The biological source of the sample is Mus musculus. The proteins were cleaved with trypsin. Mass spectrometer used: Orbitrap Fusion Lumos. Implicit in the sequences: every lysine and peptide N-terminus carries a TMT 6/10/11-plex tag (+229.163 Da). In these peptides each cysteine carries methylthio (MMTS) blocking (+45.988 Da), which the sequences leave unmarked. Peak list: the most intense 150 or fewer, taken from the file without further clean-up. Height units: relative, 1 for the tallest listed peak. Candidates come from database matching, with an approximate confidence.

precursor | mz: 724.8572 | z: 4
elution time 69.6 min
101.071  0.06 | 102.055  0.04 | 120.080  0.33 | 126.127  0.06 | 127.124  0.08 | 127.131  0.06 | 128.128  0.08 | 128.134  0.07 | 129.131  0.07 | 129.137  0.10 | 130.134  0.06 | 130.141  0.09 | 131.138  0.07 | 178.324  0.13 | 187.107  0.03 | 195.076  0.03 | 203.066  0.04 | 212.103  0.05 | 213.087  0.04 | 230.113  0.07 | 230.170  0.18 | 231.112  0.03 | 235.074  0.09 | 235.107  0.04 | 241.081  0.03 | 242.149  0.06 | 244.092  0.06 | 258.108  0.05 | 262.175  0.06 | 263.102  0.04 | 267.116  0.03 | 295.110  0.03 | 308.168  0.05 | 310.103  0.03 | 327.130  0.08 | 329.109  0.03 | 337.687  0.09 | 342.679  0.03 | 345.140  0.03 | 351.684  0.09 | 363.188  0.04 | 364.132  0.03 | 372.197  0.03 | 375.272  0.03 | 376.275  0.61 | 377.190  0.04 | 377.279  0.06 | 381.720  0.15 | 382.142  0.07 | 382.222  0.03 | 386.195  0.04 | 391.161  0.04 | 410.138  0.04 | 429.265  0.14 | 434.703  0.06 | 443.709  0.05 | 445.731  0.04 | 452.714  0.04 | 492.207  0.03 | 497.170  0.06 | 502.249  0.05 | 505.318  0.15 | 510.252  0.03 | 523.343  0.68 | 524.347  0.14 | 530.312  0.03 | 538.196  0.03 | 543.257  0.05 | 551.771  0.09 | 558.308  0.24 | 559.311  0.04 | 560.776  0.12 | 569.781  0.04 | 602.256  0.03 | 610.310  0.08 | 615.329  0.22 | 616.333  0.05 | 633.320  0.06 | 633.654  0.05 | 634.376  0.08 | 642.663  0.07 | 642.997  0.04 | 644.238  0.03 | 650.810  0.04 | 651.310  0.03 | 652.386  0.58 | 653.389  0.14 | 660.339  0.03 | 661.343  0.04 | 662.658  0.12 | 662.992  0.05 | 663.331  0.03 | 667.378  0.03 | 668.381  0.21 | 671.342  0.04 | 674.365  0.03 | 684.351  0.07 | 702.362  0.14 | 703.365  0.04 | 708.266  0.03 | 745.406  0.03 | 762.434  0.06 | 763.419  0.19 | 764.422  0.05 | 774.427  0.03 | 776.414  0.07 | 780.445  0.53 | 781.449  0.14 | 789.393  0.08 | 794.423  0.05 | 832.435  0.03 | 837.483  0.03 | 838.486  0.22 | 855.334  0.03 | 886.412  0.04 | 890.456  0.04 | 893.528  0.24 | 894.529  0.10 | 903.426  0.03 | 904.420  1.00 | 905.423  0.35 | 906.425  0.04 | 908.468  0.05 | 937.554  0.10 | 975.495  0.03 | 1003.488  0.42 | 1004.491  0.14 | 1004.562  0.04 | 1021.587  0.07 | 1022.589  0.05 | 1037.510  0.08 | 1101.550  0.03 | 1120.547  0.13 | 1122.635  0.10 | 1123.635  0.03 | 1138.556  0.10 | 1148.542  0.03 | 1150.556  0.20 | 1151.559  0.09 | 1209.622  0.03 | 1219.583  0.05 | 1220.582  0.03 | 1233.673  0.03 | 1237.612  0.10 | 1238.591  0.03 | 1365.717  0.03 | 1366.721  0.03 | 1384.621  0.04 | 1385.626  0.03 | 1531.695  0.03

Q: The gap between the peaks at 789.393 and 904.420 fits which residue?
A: The distance between the peaks is 115.027, which fits the residue mass of asparagine (N) with deamidation, 115.027.

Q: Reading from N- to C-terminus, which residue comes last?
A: Lysine, written K.

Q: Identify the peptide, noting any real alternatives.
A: {"AGAEGSSN(+0.98)VFSM(+15.99)FDQTQIQEFK": 0.99}

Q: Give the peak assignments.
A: 376.275 is y1, 523.343 is y2, 262.175 is y2++, 652.386 is y3, 780.445 is y4, 893.528 is y5, 1021.587 is y6, 1122.635 is y7, 1365.717 is y9, 429.265 is b3, 558.308 is b4, 615.329 is b5, 702.362 is b6, 789.393 is b7, 904.420 is b8, 1003.488 is b9, 1150.556 is b10, 1384.621 is b12, 1531.695 is b13, 634.376 is y3-H2O, 762.434 is y4-H2O, 763.419 is y4-NH3, 381.720 is y4-H2O++, 1004.562 is y6-NH3, 1233.673 is y8-NH3, 674.365 is y9-H2O++, 684.351 is b6-H2O, 886.412 is b8-H2O, 1219.583 is b11-H2O, 530.312 is a4, 975.495 is a9, 203.066 is SN(+0.98) internal, 212.103 is QT-H2O internal, 230.113 is QT internal, 235.074 is SM(+15.99) internal, 235.107 is FS internal, 242.149 is QI internal, 244.092 is DQ internal, 258.108 is QE internal, 263.102 is FD internal, 267.116 is M(+15.99)F-CO internal, 295.110 is M(+15.99)F internal, 327.130 is DQT-H2O internal, 345.140 is DQT internal, 364.132 is FSM(+15.99)-H2O internal, 382.142 is FSM(+15.99) internal, 391.161 is FDQ internal, 410.138 is M(+15.99)FD internal, 492.207 is FDQT internal, 497.170 is SM(+15.99)FD internal, 538.196 is M(+15.99)FDQ internal, 101.071 is immonium Q, 102.055 is immonium E, 120.080 is immonium F, 230.170 is cleaved tag, 126.127 is reporter, 127.124 is reporter, 127.131 is reporter, 128.128 is reporter, 128.134 is reporter, 129.131 is reporter, 129.137 is reporter, 130.134 is reporter, 130.141 is reporter, 131.138 is reporter, 377.279 is y1 M+1, 382.222 is y4-H2O++ M+1, 524.347 is y2 M+1, 559.311 is b4 M+1, 616.333 is b5 M+1, 653.389 is y3 M+1, 703.365 is b6 M+1, 764.422 is y4-NH3 M+1, 781.449 is y4 M+1, 894.529 is y5 M+1, 905.423 is b8 M+1, 906.425 is b8 M+2, 1004.491 is b9 M+1, 1022.589 is y6 M+1, 1123.635 is y7 M+1, 1151.559 is b10 M+1, 1220.582 is b11-H2O M+1, 1366.721 is y9 M+1, 1385.626 is b12 M+1